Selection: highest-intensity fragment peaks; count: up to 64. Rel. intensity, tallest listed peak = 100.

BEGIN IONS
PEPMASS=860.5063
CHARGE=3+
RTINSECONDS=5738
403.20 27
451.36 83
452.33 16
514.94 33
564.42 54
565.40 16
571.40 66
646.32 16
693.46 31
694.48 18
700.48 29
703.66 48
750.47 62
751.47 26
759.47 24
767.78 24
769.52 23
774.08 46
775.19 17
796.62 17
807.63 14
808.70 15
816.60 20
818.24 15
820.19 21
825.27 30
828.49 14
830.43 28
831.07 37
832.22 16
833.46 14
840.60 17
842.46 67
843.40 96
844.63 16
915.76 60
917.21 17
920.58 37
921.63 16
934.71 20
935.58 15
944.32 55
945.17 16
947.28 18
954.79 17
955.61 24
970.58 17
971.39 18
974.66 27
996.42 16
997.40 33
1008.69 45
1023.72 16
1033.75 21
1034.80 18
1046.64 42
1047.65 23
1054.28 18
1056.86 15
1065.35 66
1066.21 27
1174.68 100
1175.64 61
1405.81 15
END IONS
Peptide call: (tmtpro)-NNIISTVQPGAFLGLGELK(tmtpro)
Conf.: 99%
Competing matches: -
Chemical formula: C105[13C]14H197N25[15N]4O33; Calculated monoisotopic mass: 2578.4980 Da; Bond coverage: 11 of 18; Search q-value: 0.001; Order not shown by the fragments: N1-I3, S5-V7, P9-A11, G14-L15
What each peak is: y1 = 451.36, y1 iso1 = 452.33, y2 = 564.42, y2 iso1 = 565.40, b3 = 646.32, y3 = 693.46, y3 iso1 = 694.48, b11^2 = 700.48, y11^2 = 703.66, y4 = 750.47, y4 iso1 = 751.47, b4 = 759.47, y12^2 = 767.78, b12^2 = 774.08, b5-18 = 828.49, b13^2 = 830.43, b15^2 = 915.76, y6 = 920.58, y6 iso1 = 921.63, b16^2 = 944.32, b17^2 = 1008.69, y7 = 1033.75, b7 = 1046.64, b7 iso1 = 1047.65, b18^2 = 1065.35, b8 = 1174.68, b8 iso1 = 1175.64, y11 = 1405.81

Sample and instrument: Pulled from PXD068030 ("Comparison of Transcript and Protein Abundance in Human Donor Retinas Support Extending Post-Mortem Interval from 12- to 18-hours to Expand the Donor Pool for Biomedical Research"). In terms of species, the sample is from Homo sapiens. Sample conditions: material: retina (macular punch inferior to fovea); mixed in multiplex: post-mortem interval 12 h and 18 h, 7 donors; fraction: high pH fraction 34% acetonitrile. Proteolysis: trypsin. Precursors were fragmented using CID; instrument: Orbitrap Eclipse. Fragment tolerance: 0.5 m/z.